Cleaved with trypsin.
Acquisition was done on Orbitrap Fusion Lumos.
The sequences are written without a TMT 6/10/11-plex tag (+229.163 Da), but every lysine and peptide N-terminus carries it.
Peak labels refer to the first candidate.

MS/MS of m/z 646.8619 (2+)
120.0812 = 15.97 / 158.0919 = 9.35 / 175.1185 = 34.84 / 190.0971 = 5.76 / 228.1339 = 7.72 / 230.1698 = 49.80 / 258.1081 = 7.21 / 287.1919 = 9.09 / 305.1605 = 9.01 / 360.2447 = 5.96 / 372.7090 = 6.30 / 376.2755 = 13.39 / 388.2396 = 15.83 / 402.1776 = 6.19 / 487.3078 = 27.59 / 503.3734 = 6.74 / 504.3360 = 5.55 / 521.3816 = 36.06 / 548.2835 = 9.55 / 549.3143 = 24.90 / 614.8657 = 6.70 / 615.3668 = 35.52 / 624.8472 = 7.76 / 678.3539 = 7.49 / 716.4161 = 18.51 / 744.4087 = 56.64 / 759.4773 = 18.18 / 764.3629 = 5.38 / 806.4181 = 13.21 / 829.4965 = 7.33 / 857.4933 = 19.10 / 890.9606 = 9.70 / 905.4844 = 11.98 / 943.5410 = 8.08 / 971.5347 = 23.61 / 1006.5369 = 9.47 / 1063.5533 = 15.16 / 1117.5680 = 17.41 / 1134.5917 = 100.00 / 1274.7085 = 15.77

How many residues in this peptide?
A total of 9 residues.

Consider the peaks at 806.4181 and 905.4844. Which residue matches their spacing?
That is a gap of 99.0663, so it matches valine (V) (residue mass 99.0684).

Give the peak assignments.
175.1185 y1 | 549.3143 y4 | 678.3539 y5 | 806.4181 y6 | 905.4844 y7 | 1006.5369 y8 | 287.1919 b1 | 388.2396 b2 | 487.3078 b3 | 615.3668 b4 | 744.4087 b5 | 857.4933 b6 | 971.5347 b7 | 158.0919 y1-NH3 | 305.1605 y2-NH3 | 360.2447 a2 | 716.4161 a5 | 829.4965 a6 | 943.5410 a7 | 228.1339 internal VQ | 258.1081 internal QE | 120.0812 imm(F) | 230.1698 whole tag

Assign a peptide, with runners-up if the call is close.
GTVQELNFR
How sure: confident
Other possibilities: none

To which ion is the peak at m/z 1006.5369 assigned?
The peak at m/z 1006.5369 is the ion y8, which here means the last 8 residues (TVQELNFR), charge 1+.

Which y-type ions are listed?
y1, y4, y5, y6, y7 and y8.